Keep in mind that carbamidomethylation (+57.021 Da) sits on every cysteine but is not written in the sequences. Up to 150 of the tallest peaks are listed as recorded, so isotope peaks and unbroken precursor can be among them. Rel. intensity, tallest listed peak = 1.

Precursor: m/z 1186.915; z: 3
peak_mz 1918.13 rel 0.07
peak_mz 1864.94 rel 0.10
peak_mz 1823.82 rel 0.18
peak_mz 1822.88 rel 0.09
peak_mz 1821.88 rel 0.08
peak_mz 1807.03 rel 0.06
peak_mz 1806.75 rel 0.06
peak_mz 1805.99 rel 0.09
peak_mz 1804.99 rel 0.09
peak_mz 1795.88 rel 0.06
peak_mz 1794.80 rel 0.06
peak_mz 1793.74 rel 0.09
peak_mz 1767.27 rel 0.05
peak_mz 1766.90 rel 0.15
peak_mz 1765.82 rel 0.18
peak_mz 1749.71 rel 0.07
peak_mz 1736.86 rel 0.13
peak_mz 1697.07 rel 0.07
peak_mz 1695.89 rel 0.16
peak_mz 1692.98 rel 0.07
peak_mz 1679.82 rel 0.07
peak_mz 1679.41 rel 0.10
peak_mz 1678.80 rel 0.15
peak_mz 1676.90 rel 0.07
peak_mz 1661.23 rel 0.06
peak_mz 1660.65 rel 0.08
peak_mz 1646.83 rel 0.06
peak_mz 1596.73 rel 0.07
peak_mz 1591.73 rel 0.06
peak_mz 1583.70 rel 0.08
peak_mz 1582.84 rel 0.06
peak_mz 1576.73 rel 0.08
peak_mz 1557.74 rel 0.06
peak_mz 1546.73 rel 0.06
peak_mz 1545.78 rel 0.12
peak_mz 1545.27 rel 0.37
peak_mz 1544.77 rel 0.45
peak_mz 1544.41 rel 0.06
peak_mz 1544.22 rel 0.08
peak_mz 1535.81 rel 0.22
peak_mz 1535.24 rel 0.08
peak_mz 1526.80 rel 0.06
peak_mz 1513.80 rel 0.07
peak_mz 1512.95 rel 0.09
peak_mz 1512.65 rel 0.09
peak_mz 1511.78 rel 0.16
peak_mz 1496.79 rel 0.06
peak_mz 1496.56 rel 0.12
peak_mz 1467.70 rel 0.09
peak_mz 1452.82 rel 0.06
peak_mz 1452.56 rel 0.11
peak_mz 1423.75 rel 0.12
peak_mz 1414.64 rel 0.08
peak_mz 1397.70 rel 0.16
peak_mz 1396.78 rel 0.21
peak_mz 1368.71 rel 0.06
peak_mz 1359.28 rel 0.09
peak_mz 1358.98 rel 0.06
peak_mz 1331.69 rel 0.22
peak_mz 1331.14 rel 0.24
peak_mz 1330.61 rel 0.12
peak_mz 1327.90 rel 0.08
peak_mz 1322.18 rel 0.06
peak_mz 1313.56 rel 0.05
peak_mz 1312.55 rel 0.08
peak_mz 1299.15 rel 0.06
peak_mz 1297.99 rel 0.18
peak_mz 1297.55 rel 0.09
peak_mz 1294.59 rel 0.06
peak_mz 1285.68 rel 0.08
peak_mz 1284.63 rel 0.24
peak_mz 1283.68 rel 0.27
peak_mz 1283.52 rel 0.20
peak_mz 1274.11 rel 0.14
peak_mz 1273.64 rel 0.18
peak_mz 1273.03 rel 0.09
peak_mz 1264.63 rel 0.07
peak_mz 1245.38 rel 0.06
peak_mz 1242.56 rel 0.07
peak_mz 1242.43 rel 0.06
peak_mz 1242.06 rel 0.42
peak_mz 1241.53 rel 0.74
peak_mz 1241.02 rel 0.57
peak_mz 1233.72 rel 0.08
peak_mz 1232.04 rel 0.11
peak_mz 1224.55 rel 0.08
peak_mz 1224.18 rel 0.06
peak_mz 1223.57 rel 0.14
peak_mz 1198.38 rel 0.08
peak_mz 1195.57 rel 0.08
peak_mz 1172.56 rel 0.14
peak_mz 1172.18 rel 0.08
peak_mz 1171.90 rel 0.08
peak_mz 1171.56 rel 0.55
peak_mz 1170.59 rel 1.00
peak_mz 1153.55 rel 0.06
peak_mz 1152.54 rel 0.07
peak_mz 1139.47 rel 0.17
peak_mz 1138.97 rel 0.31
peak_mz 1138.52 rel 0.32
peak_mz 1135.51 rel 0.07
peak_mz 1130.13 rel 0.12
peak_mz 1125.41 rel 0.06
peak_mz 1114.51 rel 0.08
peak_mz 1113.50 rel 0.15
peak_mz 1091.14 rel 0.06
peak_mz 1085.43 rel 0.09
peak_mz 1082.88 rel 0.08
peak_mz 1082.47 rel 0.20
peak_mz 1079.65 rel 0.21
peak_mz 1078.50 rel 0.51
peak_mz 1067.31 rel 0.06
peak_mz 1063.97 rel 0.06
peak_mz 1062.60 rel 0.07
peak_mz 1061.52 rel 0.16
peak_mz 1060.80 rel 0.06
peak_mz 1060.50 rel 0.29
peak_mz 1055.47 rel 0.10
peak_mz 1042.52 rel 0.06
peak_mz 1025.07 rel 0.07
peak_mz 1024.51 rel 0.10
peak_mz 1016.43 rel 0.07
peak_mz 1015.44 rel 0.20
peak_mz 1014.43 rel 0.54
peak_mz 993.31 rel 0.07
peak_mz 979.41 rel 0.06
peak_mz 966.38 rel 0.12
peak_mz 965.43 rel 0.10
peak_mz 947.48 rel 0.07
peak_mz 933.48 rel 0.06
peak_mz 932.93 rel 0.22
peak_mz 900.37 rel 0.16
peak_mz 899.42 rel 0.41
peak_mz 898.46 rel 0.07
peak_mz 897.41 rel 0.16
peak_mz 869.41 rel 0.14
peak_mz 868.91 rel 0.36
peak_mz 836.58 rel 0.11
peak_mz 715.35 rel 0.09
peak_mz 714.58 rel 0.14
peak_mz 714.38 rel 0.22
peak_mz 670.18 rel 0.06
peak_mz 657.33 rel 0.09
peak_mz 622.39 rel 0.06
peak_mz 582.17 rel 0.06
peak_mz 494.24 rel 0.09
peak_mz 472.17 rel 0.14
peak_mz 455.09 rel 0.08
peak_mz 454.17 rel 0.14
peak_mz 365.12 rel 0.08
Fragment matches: 657.33 is y6, 714.38 is y7 +G, 899.42 is y9 +GQ, 1014.43 is y10 +N[+0.9840], 1113.50 is y11 +V, 1170.59 is y12 +G, 1283.68 is y13 +I, 1396.78 is y14 +I, 1511.78 is y15 +D, 1582.84 is y16 +A, 1736.86 is y18 +PG, 868.91 is y18++, 1793.74 is y19 +G, 897.41 is y19++, 1864.94 is y20 +A, 932.93 is y20++, 1055.47 is y22++ +ED, 1241.53 is y26++, 1297.55 is y27++ +I, 1467.70 is y30++ +PLE, 1544.22 is y32++ +PG, 472.17 is b4, 836.58 is b8, 965.43 is b9 +E, 1078.50 is b10 +I, 1765.82 is b17, 1024.51 is b21++, 1082.47 is b22++ +D, 1138.52 is b23++ +I, 1223.57 is b25++ +IG, 1273.03 is b26++ +V, 1331.14 is b27++ +N[+0.9840], 1359.28 is b28++ +G, 1152.54 is y12-H2O, 1535.24 is y32-H2O++, 454.17 is b4-H2O, 947.48 is b9-H2O, 1060.50 is b10-H2O, 900.37 is y9 13C, 1015.44 is y10 13C, 1079.65 is b10 13C, 1114.51 is y11 13C, 1171.56 is y12 13C, 1284.63 is y13 13C, 1397.70 is y14 13C, 1512.65 is y15 13C, 1766.90 is b17 13C, 1794.80 is y19 13C
Possible peptides:
- EDKVPGPLEIPSGMEDAGPGADIIGVN[+0.9840]GQGPNLEGK (prob. 0.98)
PTMs: deamidation on N27
Calculated monoisotopic mass: 3557.7196 Da
Share of listed intensity explained: 48%
Organism: Homo sapiens
Observed mass: 3557.723 Da

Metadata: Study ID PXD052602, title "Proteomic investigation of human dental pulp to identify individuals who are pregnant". In terms of species, the sample is from Homo sapiens. The sample: material: dental pulp. Cleavage enzyme: trypsin. Precursors were fragmented using CID; instrument: LTQ Orbitrap Elite. The fragment scans are low resolution (about ±0.5 m/z).